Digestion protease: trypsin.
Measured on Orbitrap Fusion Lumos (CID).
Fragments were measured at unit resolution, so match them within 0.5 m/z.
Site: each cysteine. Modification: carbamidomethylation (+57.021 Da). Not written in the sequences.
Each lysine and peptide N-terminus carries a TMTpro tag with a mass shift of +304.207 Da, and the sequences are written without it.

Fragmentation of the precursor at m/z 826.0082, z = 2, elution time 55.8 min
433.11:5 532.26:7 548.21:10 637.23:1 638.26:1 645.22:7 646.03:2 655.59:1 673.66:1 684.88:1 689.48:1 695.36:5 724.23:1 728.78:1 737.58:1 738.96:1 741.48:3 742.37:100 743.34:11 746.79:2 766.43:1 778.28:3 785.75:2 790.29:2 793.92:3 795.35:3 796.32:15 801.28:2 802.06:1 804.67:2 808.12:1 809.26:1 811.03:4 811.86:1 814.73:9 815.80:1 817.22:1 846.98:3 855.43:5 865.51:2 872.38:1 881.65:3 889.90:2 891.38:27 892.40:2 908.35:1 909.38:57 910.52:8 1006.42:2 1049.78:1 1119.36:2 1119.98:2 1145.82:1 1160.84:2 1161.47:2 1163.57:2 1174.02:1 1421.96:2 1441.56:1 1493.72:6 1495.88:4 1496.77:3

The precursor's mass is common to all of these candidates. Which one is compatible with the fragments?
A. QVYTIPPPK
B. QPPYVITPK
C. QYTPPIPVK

A: QVYTIPPPK. The number of matched b and y ions is 11 for A, 4 for B and 2 for C.

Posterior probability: 0.99
Identified fragments: b1 (433.11) | b2 (532.26) | y2 (548.21) | y3 (645.22) | y3 isotope (646.03) | b3 (695.36) | y4 (742.37) | y4 isotope (743.34) | b4-18 (778.28) | b4 (796.32) | y5 (855.43) | b5-18 (891.38) | b5 (909.38) | b5 isotope (910.52) | b6 (1006.42)